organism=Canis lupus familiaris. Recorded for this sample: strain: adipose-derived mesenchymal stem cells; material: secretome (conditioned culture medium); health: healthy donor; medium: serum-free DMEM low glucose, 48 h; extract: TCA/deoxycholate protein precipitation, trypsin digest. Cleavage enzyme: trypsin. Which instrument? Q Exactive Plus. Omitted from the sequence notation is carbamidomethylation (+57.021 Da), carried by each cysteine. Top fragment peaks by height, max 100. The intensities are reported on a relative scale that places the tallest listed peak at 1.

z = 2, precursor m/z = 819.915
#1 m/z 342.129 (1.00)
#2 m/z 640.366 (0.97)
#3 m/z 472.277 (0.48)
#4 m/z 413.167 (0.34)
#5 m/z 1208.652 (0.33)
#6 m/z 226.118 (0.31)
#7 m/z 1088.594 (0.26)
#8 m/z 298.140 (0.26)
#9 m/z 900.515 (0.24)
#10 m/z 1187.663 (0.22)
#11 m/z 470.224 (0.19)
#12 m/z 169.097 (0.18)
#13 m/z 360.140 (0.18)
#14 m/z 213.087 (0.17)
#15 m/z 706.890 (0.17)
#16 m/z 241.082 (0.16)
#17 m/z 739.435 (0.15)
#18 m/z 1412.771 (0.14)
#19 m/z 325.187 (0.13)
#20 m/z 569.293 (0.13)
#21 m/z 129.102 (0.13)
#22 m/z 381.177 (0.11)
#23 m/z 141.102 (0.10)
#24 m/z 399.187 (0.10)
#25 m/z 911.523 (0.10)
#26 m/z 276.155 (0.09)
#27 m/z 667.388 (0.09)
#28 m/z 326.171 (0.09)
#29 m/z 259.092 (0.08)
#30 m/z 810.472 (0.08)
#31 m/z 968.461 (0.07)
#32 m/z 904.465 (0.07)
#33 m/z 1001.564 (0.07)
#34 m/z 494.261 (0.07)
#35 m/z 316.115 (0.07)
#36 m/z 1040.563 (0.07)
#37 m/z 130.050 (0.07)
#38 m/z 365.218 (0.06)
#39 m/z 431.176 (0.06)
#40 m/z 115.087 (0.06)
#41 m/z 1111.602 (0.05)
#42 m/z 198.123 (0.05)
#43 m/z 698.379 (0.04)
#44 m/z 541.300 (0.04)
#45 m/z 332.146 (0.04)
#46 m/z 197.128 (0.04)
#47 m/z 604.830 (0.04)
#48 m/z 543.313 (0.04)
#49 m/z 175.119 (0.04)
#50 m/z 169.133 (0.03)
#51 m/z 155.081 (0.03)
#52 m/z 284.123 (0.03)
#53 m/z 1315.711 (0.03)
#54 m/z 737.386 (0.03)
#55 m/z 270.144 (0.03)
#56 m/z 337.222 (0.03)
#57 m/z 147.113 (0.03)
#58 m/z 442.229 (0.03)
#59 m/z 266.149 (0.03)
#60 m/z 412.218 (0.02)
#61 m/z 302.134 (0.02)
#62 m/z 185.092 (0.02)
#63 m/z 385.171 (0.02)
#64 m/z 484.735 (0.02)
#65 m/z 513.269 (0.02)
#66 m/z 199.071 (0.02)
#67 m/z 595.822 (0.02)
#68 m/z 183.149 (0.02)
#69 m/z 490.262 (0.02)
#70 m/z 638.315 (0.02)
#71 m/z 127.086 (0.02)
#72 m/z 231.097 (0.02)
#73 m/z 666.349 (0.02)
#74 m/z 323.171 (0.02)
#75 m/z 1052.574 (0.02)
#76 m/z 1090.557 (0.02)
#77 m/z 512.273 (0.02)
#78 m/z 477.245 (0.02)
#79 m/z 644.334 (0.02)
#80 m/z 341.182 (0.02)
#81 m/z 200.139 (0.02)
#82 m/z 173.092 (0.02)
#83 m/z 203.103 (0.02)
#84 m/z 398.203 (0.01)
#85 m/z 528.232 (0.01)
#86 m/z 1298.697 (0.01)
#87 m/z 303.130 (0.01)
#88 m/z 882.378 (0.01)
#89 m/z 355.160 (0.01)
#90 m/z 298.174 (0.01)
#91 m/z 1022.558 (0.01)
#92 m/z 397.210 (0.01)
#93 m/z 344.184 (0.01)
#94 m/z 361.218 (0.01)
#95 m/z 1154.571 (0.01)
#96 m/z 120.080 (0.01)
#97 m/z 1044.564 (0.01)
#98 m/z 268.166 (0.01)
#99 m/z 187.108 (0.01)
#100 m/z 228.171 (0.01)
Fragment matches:
  147.113 y1
  276.155 y2
  472.277 y4
  543.313 y5
  640.366 y6
  739.435 y7
  810.472 y8
  911.523 y9
  1040.563 y10
  1111.602 y11
  1208.652 y12
  604.830 y12++
  130.050 b1
  259.092 b2
  360.140 b3
  431.176 b4
  528.232 b5
  129.102 y1-H2O
  1022.558 y10-H2O
  512.273 y10-NH3++
  595.822 y12-H2O++
  241.082 b2-H2O
  342.129 b3-H2O
  413.167 b4-H2O
  882.378 b9-H2O
  231.097 a2
  332.146 a3
  141.102 int AP-CO
  155.081 int TA-H2O
  169.097 int AP
  169.133 int VP-CO
  173.092 int TA
  197.128 int VP
  266.149 int PAP
  268.166 int AVP
  270.144 int TAP
  284.123 int ETA-H2O
  298.140 int PAE
  302.134 int ETA
  326.171 int PVE
  341.182 int TAPA
  365.218 int VPAP
  397.210 int APVE
  399.187 int ETAP
  470.224 int PAETA
  494.261 int PAPVE
  569.293 int PAETAV
Leading candidate: (ac)-SETAPAETAVPAPVEK
Reliability: 99%
Competing matches: -
PTMs: acetylation on the N-terminus | Formula: C71H115N17O27 | Matched intensity: 67% | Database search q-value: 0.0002 | From protein: H1.5 linker histone, cluster member (H1-5, A0A8C0P557) | Position in protein: 2-17 | Protein's organism: Canis lupus | Observed mass: 1637.815 Da
Likely co-fragmented peptide: KVPQVSTPTLVEVSR, 2+, precursor 820.47. Ions: y1 175.119, b2 228.171, y3 361.218, y4 490.262, y8 900.515, y9 1001.564, y10 1088.594, y11 1187.663, y13 1412.771